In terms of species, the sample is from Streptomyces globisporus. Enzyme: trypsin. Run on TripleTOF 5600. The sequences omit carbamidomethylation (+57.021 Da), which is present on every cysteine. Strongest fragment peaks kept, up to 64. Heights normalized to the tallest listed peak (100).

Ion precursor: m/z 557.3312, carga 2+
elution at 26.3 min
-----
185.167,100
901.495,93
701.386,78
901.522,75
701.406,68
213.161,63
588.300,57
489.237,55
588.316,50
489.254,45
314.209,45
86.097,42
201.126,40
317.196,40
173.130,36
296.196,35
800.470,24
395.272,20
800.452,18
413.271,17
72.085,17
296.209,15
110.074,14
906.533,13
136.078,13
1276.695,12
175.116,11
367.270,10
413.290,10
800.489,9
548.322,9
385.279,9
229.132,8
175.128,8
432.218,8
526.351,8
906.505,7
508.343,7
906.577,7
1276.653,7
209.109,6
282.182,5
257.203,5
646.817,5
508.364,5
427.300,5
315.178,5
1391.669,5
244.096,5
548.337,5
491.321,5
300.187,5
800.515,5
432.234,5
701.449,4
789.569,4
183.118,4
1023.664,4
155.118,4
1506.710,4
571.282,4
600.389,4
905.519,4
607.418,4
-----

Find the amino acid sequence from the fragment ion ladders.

The precursor ion (m/z 557.3312, charge 2+) has a neutral mass of 1112.648 Da.

y series from the C-terminal end, starting value H2O + H+ (19.018):
y1 175.116: +156.098 = R
y3 317.196: +142.080 = tentatively A + A
y4 432.218: +115.022 = D
y5 489.237: +57.019 = G
y6 588.316: +99.079 = V
y7 701.386: +113.070 = L/I
y8 800.470: +99.084 = V
y9 901.522: +101.052 = T
Intact peptide (MH+) less the final y ion: 212.13 = a mass that would fit L/I + V

The b ladder begins at 1.007 (a proton) and is read from the N-terminus:
b2 213.161: +212.154 = a mass that would fit L/I + V
b3 314.209: +101.048 = T
b4 413.271: +99.062 = V
b5 526.351: +113.080 = L/I

Combined: [212.154]TVLVGD[142.080]R. These steps give only the mass of each gap. Any L could be I.

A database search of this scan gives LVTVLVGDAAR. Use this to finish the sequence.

212.154 = LV (calculated 212.152)
142.080 = AA (calculated 142.074)
Calculated mass 1112.655 Da; observed 1112.648 Da.

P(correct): 99%
Annotation:
* 86.097 = L/I immonium
* 175.116 = y1
* 185.167 = a2
* 213.161 = b2
* 229.132 = y2-NH3
* 296.196 = b3-H2O
* 314.209 = b3
* 317.196 = y3
* 385.279 = a4
* 395.272 = b4-H2O
* 413.271 = b4
* 432.218 = y4
* 489.237 = y5
* 508.343 = b5-H2O
* 526.351 = b5
* 548.337 = prec-H2O^2
* 571.282 = y6-NH3
* 588.316 = y6
* 607.418 = b6-H2O
* 701.386 = y7
* 800.470 = y8
* 901.522 = y9